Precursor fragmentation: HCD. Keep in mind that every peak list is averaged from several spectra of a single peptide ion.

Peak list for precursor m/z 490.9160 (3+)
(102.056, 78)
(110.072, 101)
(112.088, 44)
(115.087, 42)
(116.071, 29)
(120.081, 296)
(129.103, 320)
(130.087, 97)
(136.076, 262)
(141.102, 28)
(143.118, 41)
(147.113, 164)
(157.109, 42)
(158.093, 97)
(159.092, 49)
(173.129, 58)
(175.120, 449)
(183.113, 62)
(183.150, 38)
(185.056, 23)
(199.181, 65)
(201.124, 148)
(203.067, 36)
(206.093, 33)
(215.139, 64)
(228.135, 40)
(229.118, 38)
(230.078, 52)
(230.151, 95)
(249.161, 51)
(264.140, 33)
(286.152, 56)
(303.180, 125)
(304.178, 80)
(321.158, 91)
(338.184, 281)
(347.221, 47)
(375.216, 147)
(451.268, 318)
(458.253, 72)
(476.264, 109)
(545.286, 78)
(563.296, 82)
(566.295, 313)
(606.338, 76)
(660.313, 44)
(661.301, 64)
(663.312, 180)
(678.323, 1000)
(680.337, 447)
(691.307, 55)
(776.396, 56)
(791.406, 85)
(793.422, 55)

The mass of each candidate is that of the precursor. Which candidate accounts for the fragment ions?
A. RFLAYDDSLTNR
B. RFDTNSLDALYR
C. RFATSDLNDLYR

Option C.

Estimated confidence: 99%
Assignments:
immonium R-NH3 112.09
immonium F 120.08
immonium Y 136.08
y1-H2O 157.11
y1-NH3 158.09
y1 175.12
internal SD-H2O 185.06
internal DL-CO 201.12
internal SD 203.07
internal LN 228.14
internal DL 229.12
internal ND 230.08
b2 304.18
y2-NH3 321.16
y2 338.18
a3 347.22
b3 375.22
y3 451.27
b4-H2O 458.25
b4 476.26
b5-H2O 545.29
b5 563.30
y4 566.30
b6-H2O 660.31
b6-NH3 661.30
y5-NH3 663.31
b6 678.32
y5 680.34
y6-NH3 776.40
b7 791.41
y6 793.42